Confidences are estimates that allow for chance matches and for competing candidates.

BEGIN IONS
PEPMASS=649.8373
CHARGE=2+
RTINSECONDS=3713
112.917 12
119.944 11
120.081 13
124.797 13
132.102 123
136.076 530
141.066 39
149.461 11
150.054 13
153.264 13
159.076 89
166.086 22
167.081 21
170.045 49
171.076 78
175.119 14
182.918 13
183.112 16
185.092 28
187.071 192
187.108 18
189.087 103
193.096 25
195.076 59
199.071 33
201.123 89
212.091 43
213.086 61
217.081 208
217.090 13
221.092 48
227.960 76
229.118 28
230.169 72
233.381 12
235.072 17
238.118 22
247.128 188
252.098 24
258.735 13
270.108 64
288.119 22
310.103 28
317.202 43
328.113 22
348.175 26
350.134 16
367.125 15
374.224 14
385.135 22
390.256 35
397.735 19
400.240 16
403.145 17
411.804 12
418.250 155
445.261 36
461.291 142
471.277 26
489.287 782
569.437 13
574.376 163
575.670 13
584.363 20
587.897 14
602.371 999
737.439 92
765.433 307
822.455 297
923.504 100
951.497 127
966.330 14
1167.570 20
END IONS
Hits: {"(tmt)-STALYGETDL": "99%"}
Modifications: a TMT 6/10/11-plex tag on the N-terminus; Chemical formula: C54[13C]4H92N11[15N]O21; Precursor mass error: -0.3 ppm; Share of listed intensity explained: 83%; Bond coverage: 9 of 9; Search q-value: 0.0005; Observed mass: 1297.660 Da; Specificity: one end was not made by the enzyme
Peak labels: b4 (602.37), b3 (489.29), imm Y (136.08), b5 (765.43), b6 (822.46), internal-TD (217.08), internal-GE (187.07), y2 (247.13), a4 (574.38), b2 (418.25), a3 (461.29), b7 (951.50), y1 (132.10), internal-TD-CO (189.09), a7 (923.50), a5 (737.44), internal-GE-CO (159.08), tag ion (230.17), internal-GET-H2O (270.11), internal-YG (221.09), b1 (317.20), a2 (390.26), internal-TD-H2O (199.07), y2-H2O (229.12), b3-H2O (471.28), y3 (348.18), internal-YG-CO (193.10), internal-GET (288.12), b4-H2O (584.36), b9 (1167.57), internal-GETD (403.15), internal-YGE (350.13), b2-H2O (400.24)

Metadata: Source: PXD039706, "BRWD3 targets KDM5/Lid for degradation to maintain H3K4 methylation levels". The sample was obtained from Drosophila melanogaster. Sample conditions: material: embryos; time: 18-24 h after egg laying; extract: anti-HA immunoprecipitation; mixed conditions: BRWD3-HA IP and Oregon-R control IP, 3 replicates each. The sample was digested using trypsin. Instrument: Orbitrap Fusion; fragmentation: HCD.